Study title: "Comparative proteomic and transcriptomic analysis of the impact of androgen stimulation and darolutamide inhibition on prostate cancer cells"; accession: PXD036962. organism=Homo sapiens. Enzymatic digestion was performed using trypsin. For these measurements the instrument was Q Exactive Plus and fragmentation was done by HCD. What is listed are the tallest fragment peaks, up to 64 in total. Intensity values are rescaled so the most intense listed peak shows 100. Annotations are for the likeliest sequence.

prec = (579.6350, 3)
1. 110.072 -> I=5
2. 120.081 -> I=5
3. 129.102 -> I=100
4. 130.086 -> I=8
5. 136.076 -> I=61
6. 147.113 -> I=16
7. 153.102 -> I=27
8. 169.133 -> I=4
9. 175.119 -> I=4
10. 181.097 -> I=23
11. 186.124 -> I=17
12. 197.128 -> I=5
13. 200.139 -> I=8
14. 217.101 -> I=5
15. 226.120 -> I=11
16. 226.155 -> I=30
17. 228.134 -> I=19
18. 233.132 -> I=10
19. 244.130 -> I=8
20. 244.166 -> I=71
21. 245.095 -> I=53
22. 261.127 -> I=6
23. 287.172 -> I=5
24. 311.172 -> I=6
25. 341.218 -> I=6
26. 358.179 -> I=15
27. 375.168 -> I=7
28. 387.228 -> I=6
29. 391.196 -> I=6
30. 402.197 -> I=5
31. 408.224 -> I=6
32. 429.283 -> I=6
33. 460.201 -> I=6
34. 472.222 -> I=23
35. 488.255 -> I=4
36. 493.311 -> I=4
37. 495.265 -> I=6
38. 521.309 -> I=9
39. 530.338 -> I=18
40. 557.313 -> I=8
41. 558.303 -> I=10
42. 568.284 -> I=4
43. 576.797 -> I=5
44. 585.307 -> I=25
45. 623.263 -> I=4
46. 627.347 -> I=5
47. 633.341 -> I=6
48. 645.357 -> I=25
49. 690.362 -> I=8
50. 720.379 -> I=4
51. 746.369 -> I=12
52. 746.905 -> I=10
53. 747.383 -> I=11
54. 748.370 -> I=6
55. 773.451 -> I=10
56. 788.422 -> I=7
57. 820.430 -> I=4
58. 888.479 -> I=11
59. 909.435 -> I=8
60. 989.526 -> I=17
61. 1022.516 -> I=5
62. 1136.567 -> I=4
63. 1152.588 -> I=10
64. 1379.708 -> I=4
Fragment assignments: [(147.113, "y(1)"), (244.166, "y(2)"), (429.283, "y(4)"), (645.357, "y(6)"), (773.451, "y(7)"), (387.228, "y(7)^2"), (888.479, "y(8)"), (989.526, "y(9)"), (495.265, "y(9)^2"), (1152.588, "y(10)"), (576.797, "y(10)^2"), (633.341, "y(11)^2"), (1379.708, "y(12)"), (690.362, "y(12)^2"), (746.905, "y(13)^2"), (245.095, "b(2)"), (358.179, "b(3)"), (472.222, "b(4)"), (585.307, "b(5)"), (748.370, "b(6)"), (129.102, "y(1)-H2O"), (130.086, "y(1)-NH3"), (226.155, "y(2)-H2O"), (627.347, "y(6)-H2O"), (181.097, "b(2)-CH4SO"), (408.224, "b(4)-CH4SO"), (521.309, "b(5)-CH4SO"), (568.284, "b(5)-NH3"), (217.101, "a(2)"), (557.313, "a(5)"), (720.379, "a(6)"), (558.303, "precursor-CH4SO^3"), (186.124, "int. GK"), (200.139, "int. IN-CO"), (228.134, "int. IN"), (233.132, "int. M(+15.99)I-CO"), (244.130, "int. DK"), (261.127, "int. M(+15.99)I"), (287.172, "int. TGK"), (341.218, "int. INL"), (375.168, "int. M(+15.99)IN"), (391.196, "int. NLY"), (402.197, "int. KDTG"), (460.201, "int. TDKD"), (488.255, "int. M(+15.99)INL"), (136.076, "Imm-Y")]
Potential peptides:
- PM(+15.99)INLYTDKDTGKPK (almost certain, 99%)
Calculated mass: 1735.8815 Da | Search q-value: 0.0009 | From protein: TATA-binding protein-associated factor 2N (TAF15, Q92804) | Taxon: Homo sapiens | Stretches of unproven order: P1-M2, D10-T11, G12-K13